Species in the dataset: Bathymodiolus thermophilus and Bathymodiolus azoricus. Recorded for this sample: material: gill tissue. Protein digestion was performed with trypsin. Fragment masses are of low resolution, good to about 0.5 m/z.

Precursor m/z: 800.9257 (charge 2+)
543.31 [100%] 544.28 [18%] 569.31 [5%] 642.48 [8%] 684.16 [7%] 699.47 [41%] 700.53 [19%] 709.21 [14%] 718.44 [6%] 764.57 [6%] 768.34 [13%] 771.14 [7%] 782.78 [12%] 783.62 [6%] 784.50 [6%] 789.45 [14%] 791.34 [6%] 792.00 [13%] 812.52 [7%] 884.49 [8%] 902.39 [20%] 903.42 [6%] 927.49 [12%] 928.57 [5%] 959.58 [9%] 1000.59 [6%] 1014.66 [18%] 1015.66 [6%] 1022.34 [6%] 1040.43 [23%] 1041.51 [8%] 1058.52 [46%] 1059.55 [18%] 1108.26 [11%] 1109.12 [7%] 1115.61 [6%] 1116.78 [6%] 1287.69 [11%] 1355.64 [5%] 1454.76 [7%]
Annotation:
543.31 → y5+
642.48 → y6+
699.47 → y7+
812.52 → y8+
927.49 → y9+
1014.66 → y10+
1115.61 → y11+
1287.69 → y13+
709.21 → y14++
789.45 → b8+
902.39 → b9+
959.58 → b10+
1058.52 → b11+
1355.64 → b14+
1454.76 → b15+
569.31 → b6-H2O+
884.49 → b9-H2O+
1040.43 → b11-H2O+
792.00 → p-H2O++
544.28 → y5+ M+1
700.53 → y7+ M+1
903.42 → b9+ M+1
928.57 → y9+ M+1
1015.66 → y10+ M+1
1041.51 → b11-H2O+ M+1
1059.55 → b11+ M+1
Call: ALEGDTSDIGVPSIVK - 99%
PTMs: none
Molecular formula: C69H117N17O26
Precursor error: +0.8 ppm
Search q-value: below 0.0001
Neutral mass: 1599.837 Da
Order not fixed by the main ion series: A1-L2, G4-D5, P12-I14